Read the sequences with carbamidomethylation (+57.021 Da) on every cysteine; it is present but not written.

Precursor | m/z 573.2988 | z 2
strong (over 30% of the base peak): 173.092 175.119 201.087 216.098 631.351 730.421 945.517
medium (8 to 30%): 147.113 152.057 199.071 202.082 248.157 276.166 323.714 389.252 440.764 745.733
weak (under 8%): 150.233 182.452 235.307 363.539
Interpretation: AESQVNQLTR
Confidence: very strong, 99%
Modifications: none
Calculated mass: 1144.5836 Da
Bonds covered: 6 of 9
Organism: Caenorhabditis elegans
What each peak is:
m/z 173.092: a2
m/z 175.119: y1
m/z 201.087: b2
m/z 216.098: internal SQ
m/z 276.166: y2
m/z 389.252: y3
m/z 631.351: y5
m/z 730.421: y6
m/z 945.517: y8

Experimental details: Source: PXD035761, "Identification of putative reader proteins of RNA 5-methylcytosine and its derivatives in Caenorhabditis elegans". The sample comes from Caenorhabditis elegans. Sample conditions: material: whole worm lysate, RNA bait pulldown; time: gravid adult; medium: NGM plates with E. coli HB101. Proteolysis: trypsin. MS used: Q Exactive. Where isotope peaks gave a fragment's charge, it was converted to its singly charged m/z.